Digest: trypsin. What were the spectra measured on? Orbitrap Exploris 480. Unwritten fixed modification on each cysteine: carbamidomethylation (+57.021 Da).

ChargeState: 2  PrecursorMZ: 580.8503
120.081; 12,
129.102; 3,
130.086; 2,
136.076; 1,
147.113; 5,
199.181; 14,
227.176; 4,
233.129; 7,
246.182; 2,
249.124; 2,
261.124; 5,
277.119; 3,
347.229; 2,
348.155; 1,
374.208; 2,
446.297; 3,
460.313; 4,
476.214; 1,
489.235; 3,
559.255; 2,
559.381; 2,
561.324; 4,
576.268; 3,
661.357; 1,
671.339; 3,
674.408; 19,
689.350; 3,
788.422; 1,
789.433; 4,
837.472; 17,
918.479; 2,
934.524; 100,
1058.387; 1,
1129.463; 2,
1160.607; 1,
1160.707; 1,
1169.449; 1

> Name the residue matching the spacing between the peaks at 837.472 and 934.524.
The interval measures 97.052 and matches proline (P), residue mass 97.053.

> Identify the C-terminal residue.
That is lysine (K).

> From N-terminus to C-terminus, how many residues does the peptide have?
It has 10 residues.

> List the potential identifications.
- LLPYIDSLVK 99%

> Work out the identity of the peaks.
- y1 +K, 147.113
- y2 +V, 246.182
- y4 +SL, 446.297
- y5 +D, 561.324
- y6 +I, 674.408
- y7 +Y, 837.472
- y8 +P, 934.524
- b2 +LL, 227.176
- y1-H2O, 129.102
- y1-NH3, 130.086
- a2, 199.181
- int PY-CO, 233.129
- int PY, 261.124
- int LPY, 374.208
- int PYID, 489.235
- int PYIDS, 576.268
- int PYIDSL, 689.350
- imm(Y), 136.076

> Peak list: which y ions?
y1, y2, y4, y5, y6, y7 and y8.

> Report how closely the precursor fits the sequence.
+0.7 ppm, based on a calculated m/z of 580.8499.

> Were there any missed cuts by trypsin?
None present.